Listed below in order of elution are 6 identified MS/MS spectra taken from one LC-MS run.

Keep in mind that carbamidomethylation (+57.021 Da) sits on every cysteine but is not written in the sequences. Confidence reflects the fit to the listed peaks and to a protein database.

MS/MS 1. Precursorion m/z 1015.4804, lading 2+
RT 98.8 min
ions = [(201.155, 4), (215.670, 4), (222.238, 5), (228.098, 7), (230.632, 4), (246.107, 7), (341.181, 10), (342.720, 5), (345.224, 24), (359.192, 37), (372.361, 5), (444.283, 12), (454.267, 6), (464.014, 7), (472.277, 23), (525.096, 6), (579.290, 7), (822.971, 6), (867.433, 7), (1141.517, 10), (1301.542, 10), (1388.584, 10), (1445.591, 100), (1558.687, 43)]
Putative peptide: ISSALIGSCTNSSYEDIGR, fairly confident
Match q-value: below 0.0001
Peak assignments: y3 (345.224), y10 (1141.517), y11 (1301.542), y12 (1388.584), y13 (1445.591), y14 (1558.687), b4 (359.192), b5 (472.277), b4-H2O (341.181), b5-H2O (454.267), a5 (444.283), internal-SSA-H2O (228.098), internal-SSA (246.107)

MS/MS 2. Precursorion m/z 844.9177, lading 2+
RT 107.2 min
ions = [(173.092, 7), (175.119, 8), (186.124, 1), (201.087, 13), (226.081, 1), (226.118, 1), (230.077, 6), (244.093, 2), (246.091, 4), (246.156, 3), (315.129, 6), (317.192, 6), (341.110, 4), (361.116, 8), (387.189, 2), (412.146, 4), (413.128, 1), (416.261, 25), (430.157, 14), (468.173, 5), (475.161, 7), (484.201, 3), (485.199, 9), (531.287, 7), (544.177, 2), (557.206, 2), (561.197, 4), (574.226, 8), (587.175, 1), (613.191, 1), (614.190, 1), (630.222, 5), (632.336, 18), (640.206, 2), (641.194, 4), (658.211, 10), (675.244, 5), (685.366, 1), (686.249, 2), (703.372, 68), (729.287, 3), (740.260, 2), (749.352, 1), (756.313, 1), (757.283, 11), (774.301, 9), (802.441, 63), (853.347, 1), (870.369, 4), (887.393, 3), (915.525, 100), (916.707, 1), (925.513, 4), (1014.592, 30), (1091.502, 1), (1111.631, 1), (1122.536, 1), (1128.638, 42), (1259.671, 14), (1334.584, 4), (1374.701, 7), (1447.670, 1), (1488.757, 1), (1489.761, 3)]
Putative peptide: AENDMNVLVATDVAAR, confident
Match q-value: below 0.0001
Peak assignments: y1 (175.119), y2 (246.156), y3 (317.192), y4 (416.261), y5 (531.287), y6 (632.336), y7 (703.372), y8 (802.441), y9 (915.525), y10 (1014.592), y11 (1128.638), y12 (1259.671), y13 (1374.701), y14 (1488.757), b2 (201.087), b3 (315.129), b4 (430.157), b5 (561.197), b6 (675.244), b7 (774.301), b8 (887.393), y7-H2O (685.366), b4-H2O (412.146), b4-NH3 (413.128), b6-NH3 (658.211), b7-NH3 (757.283), b8-NH3 (870.369), a2 (173.092), internal-EN-H2O (226.081), internal-ND (230.077), internal-EN (244.093), internal-MN (246.091), internal-NDM (361.116), internal-VATD (387.189), internal-NDMN (475.161)

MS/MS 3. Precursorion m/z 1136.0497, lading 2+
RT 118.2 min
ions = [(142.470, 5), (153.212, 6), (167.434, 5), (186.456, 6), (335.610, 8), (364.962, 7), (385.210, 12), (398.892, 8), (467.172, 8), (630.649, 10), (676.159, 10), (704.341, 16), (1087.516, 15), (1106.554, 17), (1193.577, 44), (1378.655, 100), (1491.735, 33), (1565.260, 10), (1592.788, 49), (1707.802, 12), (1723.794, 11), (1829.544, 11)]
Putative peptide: VGLDYMTLGQSSTTLSGGEAQR, fairly confident
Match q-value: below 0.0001
Peak assignments: y7 (704.341), y11 (1106.554), y12 (1193.577), y14 (1378.655), y15 (1491.735), y16 (1592.788), y17 (1723.794), b4 (385.210)

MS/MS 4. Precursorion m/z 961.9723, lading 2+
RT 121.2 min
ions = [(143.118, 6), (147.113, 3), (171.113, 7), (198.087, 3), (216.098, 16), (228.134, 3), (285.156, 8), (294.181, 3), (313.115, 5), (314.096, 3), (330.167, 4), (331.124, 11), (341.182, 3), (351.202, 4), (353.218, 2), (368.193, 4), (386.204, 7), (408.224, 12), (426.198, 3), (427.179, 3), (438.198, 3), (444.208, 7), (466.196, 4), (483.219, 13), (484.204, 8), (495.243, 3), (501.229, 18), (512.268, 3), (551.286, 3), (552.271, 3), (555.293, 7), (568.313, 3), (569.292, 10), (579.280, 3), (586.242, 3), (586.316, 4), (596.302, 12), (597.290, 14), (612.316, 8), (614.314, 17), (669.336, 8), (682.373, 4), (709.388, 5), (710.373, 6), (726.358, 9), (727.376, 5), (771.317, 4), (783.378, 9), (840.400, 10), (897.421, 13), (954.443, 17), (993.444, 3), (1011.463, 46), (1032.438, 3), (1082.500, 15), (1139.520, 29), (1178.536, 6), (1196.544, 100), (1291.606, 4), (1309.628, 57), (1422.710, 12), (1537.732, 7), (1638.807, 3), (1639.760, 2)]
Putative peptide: GLNTDILGGAGGGGGGGGFGGFK, confident
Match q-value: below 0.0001
Peak assignments: y1 (147.113), y2 (294.181), y3 (351.202), y4 (408.224), y5 (555.293), y6 (612.316), y7 (669.336), y8 (726.358), y9 (783.378), y10 (840.400), y11 (897.421), y12 (954.443), y13 (1011.463), y14 (1082.500), y15 (1139.520), y16 (1196.544), y17 (1309.628), y18 (1422.710), y19 (1537.732), b2 (171.113), b3 (285.156), b4 (386.204), b5 (501.229), b6 (614.314), b4-H2O (368.193), b5-H2O (483.219), b5-NH3 (484.204), b6-H2O (596.302), b6-NH3 (597.290), b7-H2O (709.388), b7-NH3 (710.373), a2 (143.118), a6 (586.316), internal-NT-H2O (198.087), internal-NT (216.098), internal-LN (228.134), internal-NTD-H2O (313.115), internal-TDI (330.167), internal-NTD (331.124), internal-LNTD (444.208)

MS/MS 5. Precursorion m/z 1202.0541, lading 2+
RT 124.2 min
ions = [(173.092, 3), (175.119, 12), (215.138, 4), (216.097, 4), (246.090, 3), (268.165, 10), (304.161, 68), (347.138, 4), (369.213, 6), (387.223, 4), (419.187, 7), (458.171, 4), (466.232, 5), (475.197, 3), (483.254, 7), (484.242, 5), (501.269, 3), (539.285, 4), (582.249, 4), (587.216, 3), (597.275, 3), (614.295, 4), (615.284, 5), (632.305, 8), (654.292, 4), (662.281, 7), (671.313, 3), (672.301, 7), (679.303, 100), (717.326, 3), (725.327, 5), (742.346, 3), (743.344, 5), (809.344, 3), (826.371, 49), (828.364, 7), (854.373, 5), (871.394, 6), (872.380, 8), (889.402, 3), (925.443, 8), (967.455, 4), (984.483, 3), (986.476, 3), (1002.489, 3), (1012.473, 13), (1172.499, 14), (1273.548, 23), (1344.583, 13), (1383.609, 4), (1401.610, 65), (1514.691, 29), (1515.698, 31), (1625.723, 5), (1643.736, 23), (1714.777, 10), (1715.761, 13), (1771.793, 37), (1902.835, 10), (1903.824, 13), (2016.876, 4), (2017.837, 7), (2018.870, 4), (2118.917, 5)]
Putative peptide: ATITNMGAELGATCSVFPYDER, confident
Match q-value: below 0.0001
Peak assignments: y1 (175.119), y2 (304.161), y3 (419.187), y4 (582.249), y5 (679.303), y6 (826.371), y7 (925.443), y8 (1012.473), y9 (1172.499), y10 (1273.548), y11 (1344.583), y12 (1401.610), y13 (1514.691), y14 (1643.736), y15 (1714.777), y16 (1771.793), y17 (1902.835), y18 (2016.876), b2 (173.092), b4 (387.223), b5 (501.269), b6 (632.305), b9 (889.402), b10 (1002.489), y5-NH3 (662.281), y6-NH3 (809.344), y14-H2O (1625.723), b3-H2O (268.165), b4-H2O (369.213), b5-H2O (483.254), b5-NH3 (484.242), b6-H2O (614.295), b6-NH3 (615.284), b7-H2O (671.313), b7-NH3 (672.301), b8-NH3 (743.344), b9-H2O (871.394), b9-NH3 (872.380), b10-H2O (984.483), internal-TI (215.138), internal-TN (216.097), internal-NM (246.090), internal-TNM (347.138), y13 M+1 (1515.698), y17 M+1 (1903.824)

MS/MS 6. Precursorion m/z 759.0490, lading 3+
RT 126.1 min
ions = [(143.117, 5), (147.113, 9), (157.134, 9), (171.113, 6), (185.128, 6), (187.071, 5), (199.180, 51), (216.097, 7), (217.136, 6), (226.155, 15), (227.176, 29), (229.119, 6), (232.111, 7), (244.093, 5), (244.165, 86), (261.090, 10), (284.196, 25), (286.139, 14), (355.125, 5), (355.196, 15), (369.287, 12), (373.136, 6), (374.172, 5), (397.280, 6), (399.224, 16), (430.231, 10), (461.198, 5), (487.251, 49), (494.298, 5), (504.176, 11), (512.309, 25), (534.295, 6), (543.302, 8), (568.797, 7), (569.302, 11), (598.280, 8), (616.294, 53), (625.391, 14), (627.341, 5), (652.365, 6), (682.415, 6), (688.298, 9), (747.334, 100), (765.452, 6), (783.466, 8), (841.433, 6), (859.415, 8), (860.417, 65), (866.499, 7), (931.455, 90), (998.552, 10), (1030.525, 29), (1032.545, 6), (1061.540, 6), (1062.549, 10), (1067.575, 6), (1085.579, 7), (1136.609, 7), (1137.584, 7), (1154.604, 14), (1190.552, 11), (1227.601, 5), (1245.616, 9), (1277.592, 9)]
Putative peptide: IIGIDLGTTNSCVAIMEGGEPK, confident
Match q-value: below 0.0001
Peak assignments: y1 (147.113), y2 (244.165), y4 (430.231), y5 (487.251), y6 (616.294), y7 (747.334), y7^2+ (374.172), y8 (860.417), y9 (931.455), y10 (1030.525), y11 (1190.552), y12 (1277.592), b2 (227.176), b3 (284.196), b4 (397.280), b5 (512.309), b6 (625.391), b7 (682.415), b8 (783.466), b10 (998.552), b11 (1085.579), b12 (1245.616), y2-H2O (226.155), y3-H2O (355.196), y6-H2O (598.280), b5-H2O (494.298), b8-H2O (765.452), b9-H2O (866.499), b11-H2O (1067.575), b12-H2O (1227.601), a2 (199.180), a4 (369.287), internal-IG-CO (143.117), internal-AI-CO (157.134), internal-IG (171.113), internal-AI (185.128), internal-EG (187.071), internal-TN (216.097), internal-ID (229.119), internal-EGG (244.093), internal-ME (261.090), internal-GID (286.139), internal-EGGE (373.136), internal-IGID (399.224)

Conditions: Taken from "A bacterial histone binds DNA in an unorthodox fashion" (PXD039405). Digestion was done with trypsin. Fragmentation technique: HCD.